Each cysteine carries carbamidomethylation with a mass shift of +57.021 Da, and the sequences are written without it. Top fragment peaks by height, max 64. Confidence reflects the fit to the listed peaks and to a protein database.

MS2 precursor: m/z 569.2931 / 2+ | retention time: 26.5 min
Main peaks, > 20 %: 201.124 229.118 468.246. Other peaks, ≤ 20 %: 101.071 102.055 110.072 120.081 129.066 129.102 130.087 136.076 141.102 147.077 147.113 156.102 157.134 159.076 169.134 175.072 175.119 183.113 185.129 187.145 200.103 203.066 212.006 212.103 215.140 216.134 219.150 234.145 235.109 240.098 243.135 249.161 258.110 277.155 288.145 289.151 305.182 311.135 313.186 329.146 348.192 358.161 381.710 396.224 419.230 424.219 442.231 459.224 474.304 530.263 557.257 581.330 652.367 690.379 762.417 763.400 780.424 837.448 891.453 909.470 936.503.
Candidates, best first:
  DLEQALYASK: high
PTMs: none; Elemental formula: C50H80N12O18; Monoisotopic mass: 1136.5714 Da; Mass error: +0.3 ppm; Intensity explained: 80%; Backbone bonds with an ion: 8 of 9; Observed mass: 1136.572 Da; Specificity: one end was not made by the enzyme; Residues whose order the peaks leave open: D1-L2
Peak identities: immonium Q 101.071 | immonium E 102.055 | y1-H2O 129.102 | y1-NH3 130.087 | immonium Y 136.076 | y1 147.113 | AL-CO internal 157.134 | AS internal 159.076 | AL internal 185.129 | QA internal 200.103 | a2 201.124 | LE-CO internal 215.140 | y2-H2O 216.134 | b2 229.118 | y2 234.145 | YA internal 235.109 | EQ-H2O internal 240.098 | LE internal 243.135 | LY-CO internal 249.161 | EQ internal 258.110 | LY internal 277.155 | y3 305.182 | EQA-H2O internal 311.135 | QAL internal 313.186 | EQA internal 329.146 | ALY internal 348.192 | b3 358.161 | y7-H2O(2+) 381.710 | ALYA internal 419.230 | LEQA internal 442.231 | y4 468.246 | b5 557.257 | y5 581.330 | y6 652.367 | y7-H2O 762.417 | y7-NH3 763.400 | y7 780.424 | y8-H2O 891.453 | y8 909.470

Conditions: Sample species: Saccharomyces cerevisiae. Recorded for this sample: material: affinity-purified protein complexes from cell lysate; medium: YPD rich medium; time: grown to OD600 1.0; extract: anti-FLAG or IgG bead affinity purification, on-bead trypsin digest. Proteolytic enzyme: trypsin. The spectra come from Q Exactive HF, and fragmentation was by HCD.